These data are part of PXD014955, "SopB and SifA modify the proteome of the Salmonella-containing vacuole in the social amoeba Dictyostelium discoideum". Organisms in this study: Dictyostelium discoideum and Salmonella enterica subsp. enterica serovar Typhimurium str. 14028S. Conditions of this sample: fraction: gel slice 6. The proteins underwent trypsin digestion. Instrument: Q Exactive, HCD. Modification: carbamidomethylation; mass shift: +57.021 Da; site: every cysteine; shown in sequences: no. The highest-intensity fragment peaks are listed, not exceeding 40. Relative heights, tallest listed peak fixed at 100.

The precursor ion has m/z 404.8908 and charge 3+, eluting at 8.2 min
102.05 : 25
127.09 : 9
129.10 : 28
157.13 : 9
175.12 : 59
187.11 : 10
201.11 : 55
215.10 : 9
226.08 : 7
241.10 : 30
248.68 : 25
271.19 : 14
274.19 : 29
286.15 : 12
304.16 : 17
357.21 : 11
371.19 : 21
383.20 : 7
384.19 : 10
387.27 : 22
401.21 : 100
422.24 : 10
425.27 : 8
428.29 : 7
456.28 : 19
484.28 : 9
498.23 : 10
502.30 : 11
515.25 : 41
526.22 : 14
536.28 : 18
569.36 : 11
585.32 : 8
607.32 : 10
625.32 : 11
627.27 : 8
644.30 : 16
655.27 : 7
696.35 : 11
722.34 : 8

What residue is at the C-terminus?
Arginine, symbol R.

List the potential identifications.
IKDVLENPER [0.98]

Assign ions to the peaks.
102.05 imm E
175.12 y1
187.11 int. DV-28
201.11 y3^2+
215.10 int. DV
286.15 y2-18
304.16 y2
357.21 b3
383.20 y3-18
384.19 y3-17
401.21 y3
428.29 a4
456.28 b4
498.23 y4-17
515.25 y4
569.36 b5
627.27 y5-17
644.30 y5

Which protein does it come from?
Dihydrolipoyllysine-residue succinyltransferase component of 2-oxoglutarate dehydrogenase complex, mitochondrial (odhB, Q869Y7, Dictyostelium discoideum), residues 425 to 434.

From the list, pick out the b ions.
b3, b4 and b5.